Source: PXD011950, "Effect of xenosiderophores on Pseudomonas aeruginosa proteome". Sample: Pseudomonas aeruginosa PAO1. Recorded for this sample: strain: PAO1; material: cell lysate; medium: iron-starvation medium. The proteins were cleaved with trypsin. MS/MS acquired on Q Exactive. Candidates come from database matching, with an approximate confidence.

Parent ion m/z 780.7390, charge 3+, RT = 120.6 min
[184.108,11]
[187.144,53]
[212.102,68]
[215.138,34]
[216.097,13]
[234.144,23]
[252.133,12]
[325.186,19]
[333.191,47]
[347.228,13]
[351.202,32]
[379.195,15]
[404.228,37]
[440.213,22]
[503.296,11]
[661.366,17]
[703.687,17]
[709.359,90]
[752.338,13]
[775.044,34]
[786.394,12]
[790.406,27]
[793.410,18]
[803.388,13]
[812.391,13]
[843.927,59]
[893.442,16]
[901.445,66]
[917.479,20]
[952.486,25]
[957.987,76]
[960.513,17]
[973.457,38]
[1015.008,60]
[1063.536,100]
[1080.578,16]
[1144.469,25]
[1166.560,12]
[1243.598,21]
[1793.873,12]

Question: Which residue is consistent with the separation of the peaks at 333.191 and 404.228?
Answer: The residue mass of alanine (A) is 71.037, which matches the gap of 71.037.

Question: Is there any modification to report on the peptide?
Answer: Modifications to report: none.

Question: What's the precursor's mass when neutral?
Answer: Neutral mass = 3 × (m/z − 1.00728) = 2339.195 Da.

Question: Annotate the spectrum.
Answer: 1063.536 = y19(2+), 709.359 = y19(3+), 957.987 = y17(2+), 212.102 = int. PN, 901.445 = y16(2+), 1015.008 = y18(2+), 843.927 = y15(2+), 187.144 = a2, 333.191 = y2, 404.228 = y3, 215.138 = b2, 790.406 = y7, 440.213 = int. PNLD, 325.186 = int. PNL, 793.410 = y14(2+), 960.513 = y9, 661.366 = y6, 184.108 = int. PN-CO, 503.296 = y4

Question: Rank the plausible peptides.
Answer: LTPNLDTWRPADAVESAVAWK [0.99]